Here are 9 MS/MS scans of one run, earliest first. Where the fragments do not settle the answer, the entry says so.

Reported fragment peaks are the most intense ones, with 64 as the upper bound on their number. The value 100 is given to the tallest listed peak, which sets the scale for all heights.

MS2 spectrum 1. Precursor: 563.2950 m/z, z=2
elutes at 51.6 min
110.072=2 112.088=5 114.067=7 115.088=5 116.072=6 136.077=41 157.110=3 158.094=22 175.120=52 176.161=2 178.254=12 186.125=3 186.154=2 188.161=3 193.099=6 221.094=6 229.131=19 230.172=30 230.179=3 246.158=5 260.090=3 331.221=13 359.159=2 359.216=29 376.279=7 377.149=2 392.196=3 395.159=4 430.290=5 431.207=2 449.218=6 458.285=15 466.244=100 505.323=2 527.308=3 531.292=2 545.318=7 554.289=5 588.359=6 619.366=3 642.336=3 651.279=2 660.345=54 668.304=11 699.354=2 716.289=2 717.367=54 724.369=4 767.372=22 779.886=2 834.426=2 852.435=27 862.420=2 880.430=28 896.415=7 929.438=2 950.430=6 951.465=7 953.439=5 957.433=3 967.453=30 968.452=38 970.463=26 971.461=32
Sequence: [TMT6plex]-EVSDGYAR, 99%
Formula: C45[13C]4H77N12[15N]O17 | Error: +7.9 ppm | Protein: Large ribosomal subunit protein bL9 (rplI, B8G0I9) | Order taken from the database: none
Peak assignments: 466.244 y4, 660.345 b4, 717.367 b5, 175.120 y1, 136.077 Imm-Y, 230.172 tag ion, 359.216 b1, 880.430 b6, 852.435 a6, 158.094 y1-17, 767.372 y7, 229.131 y2-17, 458.285 b2, 331.221 a1, 668.304 y6, 545.318 b3, 951.465 b7, 449.218 y4-17, 193.099 int. GY-28, 221.094 int. GY, 246.158 y2, 554.289 p-18^2+, 430.290 a2, 112.088 Imm-R-17, 392.196 y3-17, 642.336 b4-18, 527.308 b3-18, 260.090 int. SDG, 157.110 y1-18, 359.159 int. VSDG, 699.354 b5-18, 862.420 b6-18, 651.279 y6-17

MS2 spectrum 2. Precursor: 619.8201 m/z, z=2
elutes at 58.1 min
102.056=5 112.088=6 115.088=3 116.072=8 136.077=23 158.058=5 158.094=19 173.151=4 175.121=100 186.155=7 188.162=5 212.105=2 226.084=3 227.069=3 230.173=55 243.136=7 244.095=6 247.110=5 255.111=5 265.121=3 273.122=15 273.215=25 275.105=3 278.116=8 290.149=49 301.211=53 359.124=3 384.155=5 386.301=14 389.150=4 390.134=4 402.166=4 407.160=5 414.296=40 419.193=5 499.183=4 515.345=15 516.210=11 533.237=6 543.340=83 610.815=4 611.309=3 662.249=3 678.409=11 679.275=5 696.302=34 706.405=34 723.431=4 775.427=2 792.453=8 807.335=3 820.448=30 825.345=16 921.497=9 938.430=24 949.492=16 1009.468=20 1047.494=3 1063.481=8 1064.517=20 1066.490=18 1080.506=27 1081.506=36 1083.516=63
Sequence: [TMT6plex]-AIEYNEDR, 99%
Formula: C50[13C]4H84N13[15N]O19 | Error: +9.3 ppm | Protein: nitrite reductase (cytochrome; ammonia-forming) (Dhaf_4234, B8FUH1) | Order taken from the database: none
Peak assignments: 175.121 y1, 543.340 b3, 230.173 tag ion, 301.211 b1, 290.149 y2, 414.296 b2, 706.405 b4, 696.302 y5, 820.448 b5, 273.215 a1, 938.430 y7, 136.077 Imm-Y, 1064.517 b7, 158.094 y1-17, 949.492 b6, 825.345 y6, 273.122 y2-17, 515.345 a3, 386.301 a2, 516.210 y4-17, 678.409 a4, 921.497 a6, 278.116 int. YN, 792.453 a5, 243.136 int. IE, 244.095 int. NE, 533.237 y4, 112.088 Imm-R-17, 679.275 y5-17, 407.160 int. EYN, 102.056 Imm-E, 419.193 y3, 389.150 int. EYN-18, 402.166 y3-17, 610.815 p-18^2+, 611.309 p-17^2+, 226.084 int. NE-18, 359.124 int. NED, 807.335 y6-18, 1047.494 b7-17

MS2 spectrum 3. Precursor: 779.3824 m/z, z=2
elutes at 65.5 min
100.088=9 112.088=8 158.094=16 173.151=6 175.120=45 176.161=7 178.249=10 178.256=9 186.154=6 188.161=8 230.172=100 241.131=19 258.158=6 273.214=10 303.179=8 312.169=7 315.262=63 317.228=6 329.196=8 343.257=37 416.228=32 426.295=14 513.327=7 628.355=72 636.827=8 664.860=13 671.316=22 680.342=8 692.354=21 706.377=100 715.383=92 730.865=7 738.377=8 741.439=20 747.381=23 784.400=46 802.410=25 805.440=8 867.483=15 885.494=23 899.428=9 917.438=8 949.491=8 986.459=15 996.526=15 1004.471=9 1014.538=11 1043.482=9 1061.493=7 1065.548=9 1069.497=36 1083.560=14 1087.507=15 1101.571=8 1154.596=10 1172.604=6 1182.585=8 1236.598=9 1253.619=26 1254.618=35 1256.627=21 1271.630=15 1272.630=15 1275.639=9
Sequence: [TMT6plex]-LM[Dioxidation]SDLQESAM[Oxidation]R, 30%
Peak assignments: 230.172 tag ion, 315.262 a1, 175.120 y1, 343.257 b1, 416.228 y4-64, 747.381 p-64^2+, 158.094 y1-17, 1236.598 b9, 329.196 y3-64, 112.088 Imm-R-17, 949.491 b6, 1061.493 b7-17, 258.158 y2-64

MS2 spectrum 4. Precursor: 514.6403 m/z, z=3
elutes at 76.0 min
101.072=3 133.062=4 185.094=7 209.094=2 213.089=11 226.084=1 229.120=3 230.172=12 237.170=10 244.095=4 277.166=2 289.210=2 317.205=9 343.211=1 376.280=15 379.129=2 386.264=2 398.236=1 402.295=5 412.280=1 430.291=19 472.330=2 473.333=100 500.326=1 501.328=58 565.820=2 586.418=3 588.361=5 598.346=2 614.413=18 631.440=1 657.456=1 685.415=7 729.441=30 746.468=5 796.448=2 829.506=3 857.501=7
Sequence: [TMT6plex]-SIAIN[Deamidated]QPDPK[TMT6plex], 98%
Formula: C63[13C]8H118N14[15N]2O21 | Error: +8.0 ppm | Protein: Nicotinate-nucleotide--dimethylbenzimidazole phosphoribosyltransferase (cobT, B8G2F3) | Order taken from the database: none
Peak assignments: 473.333 y2, 501.328 b3, 729.441 b5, 430.291 b2, 614.413 b4, 376.280 y1, 230.172 tag ion, 213.089 int. PD, 237.170 y2^2+, 317.205 b1, 185.094 int. PD-28, 857.501 b6, 685.415 y4, 588.361 y3, 402.295 a2, 244.095 int. N[Deamidated]Q, 586.418 a4, 229.120 int. IN[Deamidated], 829.506 a6, 101.072 Imm-Q, 289.210 a1, 796.448 y5-17, 412.280 b2-18, 343.211 y4^2+, 398.236 y5-18^2+

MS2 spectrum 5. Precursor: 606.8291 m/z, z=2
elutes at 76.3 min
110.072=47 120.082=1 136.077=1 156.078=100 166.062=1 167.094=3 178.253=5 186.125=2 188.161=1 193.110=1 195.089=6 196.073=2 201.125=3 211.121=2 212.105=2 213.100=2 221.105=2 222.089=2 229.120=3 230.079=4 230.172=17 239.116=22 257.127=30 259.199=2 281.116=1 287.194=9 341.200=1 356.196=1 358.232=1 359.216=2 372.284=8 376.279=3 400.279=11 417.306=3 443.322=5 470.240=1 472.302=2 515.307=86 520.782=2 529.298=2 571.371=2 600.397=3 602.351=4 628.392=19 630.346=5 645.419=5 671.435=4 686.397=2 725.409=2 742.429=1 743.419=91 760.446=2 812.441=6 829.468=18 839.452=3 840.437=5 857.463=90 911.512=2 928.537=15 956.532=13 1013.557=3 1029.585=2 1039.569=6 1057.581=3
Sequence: [TMT6plex]-GLDIDNVTH, 99%
Formula: C49[13C]4H86N13[15N]O18 | Error: +7.2 ppm | Protein: ATP-dependent RNA helicase CshA (Dhaf_3118, B8G080) | Order taken from the database: none
Peak assignments: 156.078 y1, 743.419 b5, 857.463 b6, 515.307 b3, 110.072 Imm-H, 257.127 y2, 239.116 y2-18, 628.392 b4, 829.468 a6, 230.172 tag ion, 928.537 a7, 956.532 b7, 400.279 b2, 287.194 b1, 372.284 a2, 1039.569 b8-18, 840.437 b6-17, 230.079 int. DN, 1057.581 b8, 201.125 int. VT, 229.120 int. LD, 600.397 a4, 839.452 b6-18, 259.199 a1, 1029.585 a8, 725.409 b5-18, 356.196 y3, 470.240 y4

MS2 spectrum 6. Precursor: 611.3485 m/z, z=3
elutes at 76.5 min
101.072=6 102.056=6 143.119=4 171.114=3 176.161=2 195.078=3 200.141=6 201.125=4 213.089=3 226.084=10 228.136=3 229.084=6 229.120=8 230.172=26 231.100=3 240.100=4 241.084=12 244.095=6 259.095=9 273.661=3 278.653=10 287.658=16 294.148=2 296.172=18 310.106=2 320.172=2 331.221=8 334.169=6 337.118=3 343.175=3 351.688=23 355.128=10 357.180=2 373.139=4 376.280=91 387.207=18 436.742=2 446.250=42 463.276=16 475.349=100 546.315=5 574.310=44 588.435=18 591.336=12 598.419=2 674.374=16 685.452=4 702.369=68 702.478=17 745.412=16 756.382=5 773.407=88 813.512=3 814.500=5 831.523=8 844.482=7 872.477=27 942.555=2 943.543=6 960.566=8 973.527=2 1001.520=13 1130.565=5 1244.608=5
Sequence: [TMT6plex]-TDQQAVEENLVK[TMT6plex], 99%
Formula: C73[13C]8H136N18[15N]2O27 | Error: +7.8 ppm | Protein: CO-methylating acetyl-CoA synthase (Dhaf_2797, B8FXA2) | Order taken from the database: none
Peak assignments: 475.349 y2, 376.280 y1, 773.407 b5, 702.369 b4, 574.310 b3, 446.250 b2, 872.477 b6, 230.172 tag ion, 588.435 y3, 702.478 y4, 674.374 a4, 745.412 a5, 1001.520 b7, 241.084 int. EE-18, 355.128 int. EEN-18, 259.095 int. EE, 331.221 b1, 960.566 y6, 229.120 int. VE, 831.523 y5, 844.482 a6, 244.095 int. DQ, 200.141 int. NL-28, 102.056 Imm-E, 943.543 y6-17, 101.072 Imm-Q, 1130.565 b8, 546.315 a3, 756.382 b5-17, 814.500 y5-17, 1244.608 b9, 373.139 int. EEN, 201.125 int. VE-28, 685.452 y4-17, 143.119 int. AV-28, 231.100 int. EE-28, 228.136 int. NL, 171.114 int. AV, 813.512 y5-18, 942.555 y6-18, 357.180 int. ENL, 973.527 a7

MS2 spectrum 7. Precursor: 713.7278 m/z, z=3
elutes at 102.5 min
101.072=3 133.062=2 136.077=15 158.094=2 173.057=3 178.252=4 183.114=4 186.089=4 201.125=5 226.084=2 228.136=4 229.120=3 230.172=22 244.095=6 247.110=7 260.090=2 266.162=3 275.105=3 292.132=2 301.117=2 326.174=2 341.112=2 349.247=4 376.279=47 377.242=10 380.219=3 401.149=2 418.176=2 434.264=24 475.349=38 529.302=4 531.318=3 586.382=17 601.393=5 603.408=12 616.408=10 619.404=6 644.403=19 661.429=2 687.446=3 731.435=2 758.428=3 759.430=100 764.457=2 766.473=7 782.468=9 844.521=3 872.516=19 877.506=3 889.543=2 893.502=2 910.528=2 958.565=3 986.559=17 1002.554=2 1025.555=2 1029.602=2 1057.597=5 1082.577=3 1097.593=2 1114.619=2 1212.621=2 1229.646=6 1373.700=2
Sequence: none found

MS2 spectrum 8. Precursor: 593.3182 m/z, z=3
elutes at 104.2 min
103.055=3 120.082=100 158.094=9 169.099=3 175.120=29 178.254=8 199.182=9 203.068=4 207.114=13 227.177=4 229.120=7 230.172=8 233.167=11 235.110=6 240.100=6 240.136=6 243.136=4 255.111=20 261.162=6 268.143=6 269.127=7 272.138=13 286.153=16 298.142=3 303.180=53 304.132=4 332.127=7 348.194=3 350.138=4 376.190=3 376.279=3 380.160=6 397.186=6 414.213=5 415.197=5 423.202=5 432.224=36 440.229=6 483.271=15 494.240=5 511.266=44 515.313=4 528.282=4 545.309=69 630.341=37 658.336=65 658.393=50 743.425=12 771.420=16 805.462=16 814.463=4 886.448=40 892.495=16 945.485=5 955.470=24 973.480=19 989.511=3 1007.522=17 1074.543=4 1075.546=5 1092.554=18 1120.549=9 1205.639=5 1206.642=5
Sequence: DRPAAFLDSFLIEQR, 99%
Formula: C80H124N22O24 | Error: +9.5 ppm | Protein: Carbon monoxide dehydrogenase (Dhaf_2798, B8FXA3) | Order taken from the database: D1-R2, P3-A4
Peak assignments: 120.082 Imm-F, 545.309 y4, 658.336 b6, 303.180 y2, 658.393 y5, 511.266 b5, 886.448 b8, 630.341 a6, 432.224 y3, 175.120 y1, 955.470 b9-18, 255.111 b2-17, 973.480 b9, 1092.554 a10, 1007.522 y8, 771.420 b7, 892.495 y7, 286.153 y2-17, 805.462 y6, 483.271 a5, 207.114 int. SF-28, 272.138 b2, 743.425 a7, 233.167 int. FL-28, 1120.549 b10, 158.094 y1-17, 199.182 int. LI-28, 229.120 int. LD, 332.127 int. DSF-18, 261.162 int. FL, 240.136 int. PAA, 440.229 b4, 235.110 int. SF, 415.197 y3-17, 494.240 b5-17, 945.485 a9, 414.213 y3-18, 423.202 b4-17, 350.138 int. DSF, 227.177 int. LI, 528.282 y4-17, 203.068 int. DS, 243.136 int. IE, 376.190 int. FLD, 169.099 int. PA, 348.194 int. SFL, 989.511 y8-18

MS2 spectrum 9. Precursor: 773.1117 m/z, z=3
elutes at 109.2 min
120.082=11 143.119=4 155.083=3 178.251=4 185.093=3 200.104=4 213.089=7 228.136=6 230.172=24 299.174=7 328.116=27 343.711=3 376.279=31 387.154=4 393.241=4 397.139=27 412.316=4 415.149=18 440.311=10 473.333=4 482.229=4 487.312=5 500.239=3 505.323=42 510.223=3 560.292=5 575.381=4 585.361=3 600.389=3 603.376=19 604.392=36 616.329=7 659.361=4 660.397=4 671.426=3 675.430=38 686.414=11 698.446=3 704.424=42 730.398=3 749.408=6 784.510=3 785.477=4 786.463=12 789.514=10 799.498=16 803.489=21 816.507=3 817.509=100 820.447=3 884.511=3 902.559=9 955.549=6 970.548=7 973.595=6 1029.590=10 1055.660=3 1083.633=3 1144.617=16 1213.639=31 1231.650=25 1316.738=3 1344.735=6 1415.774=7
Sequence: [TMT6plex]-PLYTLPDDSLAVQAVEK[TMT6plex], 99%
Formula: C100[13C]8H175N21[15N]2O32 | Error: +6.5 ppm | Protein: Cobyrinic acid ac-diamide synthase (Dhaf_2794, B8FX99) | Order taken from the database: P1-L2, P6-D7
Peak assignments: 817.509 b5, 704.424 b4, 505.323 y2, 675.430 y4, 604.392 y3, 376.279 y1, 1213.639 b9-18, 328.116 int. PDD, 1231.650 b9, 230.172 tag ion, 803.489 y5, 603.376 b3, 415.149 int. PDDS, 799.498 b5-18, 1144.617 b8, 786.463 y5-17, 686.414 b4-18, 440.311 b2, 1029.590 b7, 789.514 a5, 902.559 y6, 213.089 int. PD, 1415.774 b11, 299.174 int. AVQ, 973.595 y7, 228.136 int. VQ, 1344.735 b10, 487.312 y2-18, 785.477 y5-18, 393.241 y5-18^2+, 412.316 a2, 200.104 int. QA, 575.381 a3, 585.361 b3-18, 185.093 int. PD-28, 1316.738 a10

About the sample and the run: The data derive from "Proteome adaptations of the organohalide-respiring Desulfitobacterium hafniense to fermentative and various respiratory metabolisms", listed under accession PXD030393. Sample from Desulfitobacterium hafniense DCB-2. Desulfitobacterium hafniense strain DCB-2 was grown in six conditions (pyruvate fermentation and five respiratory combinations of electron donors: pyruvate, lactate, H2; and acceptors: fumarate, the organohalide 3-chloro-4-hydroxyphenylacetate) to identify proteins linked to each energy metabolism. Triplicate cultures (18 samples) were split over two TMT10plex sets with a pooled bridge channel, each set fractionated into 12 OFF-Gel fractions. Sample details: strain: DCB-2; material: cells; extract: OFF-Gel peptide fraction; fraction: 01. The proteins underwent trypsin digestion. Fragmentation: HCD; instrument: Orbitrap Fusion Lumos.